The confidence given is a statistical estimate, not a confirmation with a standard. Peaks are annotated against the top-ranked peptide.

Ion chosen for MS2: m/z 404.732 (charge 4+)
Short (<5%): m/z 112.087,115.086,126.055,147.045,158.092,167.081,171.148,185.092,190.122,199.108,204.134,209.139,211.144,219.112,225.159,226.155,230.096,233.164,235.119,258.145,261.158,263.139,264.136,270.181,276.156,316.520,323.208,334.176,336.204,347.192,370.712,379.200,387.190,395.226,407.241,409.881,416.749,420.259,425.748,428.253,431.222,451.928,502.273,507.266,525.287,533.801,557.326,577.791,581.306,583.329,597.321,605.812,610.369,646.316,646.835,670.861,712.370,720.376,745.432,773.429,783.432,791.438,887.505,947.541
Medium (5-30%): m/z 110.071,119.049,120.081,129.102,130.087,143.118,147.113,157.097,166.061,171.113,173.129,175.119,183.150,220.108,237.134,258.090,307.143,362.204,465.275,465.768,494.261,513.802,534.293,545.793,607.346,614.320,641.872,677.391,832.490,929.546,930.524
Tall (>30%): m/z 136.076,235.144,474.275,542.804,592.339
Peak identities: 175.119 y1 | 581.306 y5 | 425.748 y7^2 | 947.541 y8 | 474.275 y8^2 | 316.520 y8^3 | 542.804 y9^2 | 362.204 y9^3 | 592.339 y10^2 | 395.226 y10^3 | 641.872 y11^2 | 428.253 y11^3 | 677.391 y12^2 | 451.928 y12^3 | 263.139 b2 | 334.176 b3 | 158.092 y1-NH3 | 720.376 y6-NH3 | 930.524 y8-NH3 | 533.801 y9-H2O^2 | 534.293 y9-NH3^2 | 583.329 y10-H2O^2 | 235.144 a2 | 143.118 int VA-CO | 171.113 int VA | 183.150 int PL-CO | 209.139 int VH-CO | 211.144 int PL | 235.119 int HP | 237.134 int VH | 270.181 int VAV | 336.204 int VVH | 407.241 int AVVH | 610.369 int PLRAAT | 110.071 imm H | 112.087 imm R-NH3 | 136.076 imm Y
Proposed peptides:
  YVAVVHPLRAATYR: 0.99
Modifications: none
Explained intensity: 69%
Neutral mass: 1614.899 Da

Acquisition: Sample details: run type: standard. Fragmented by HCD. The peptides are synthetic standards.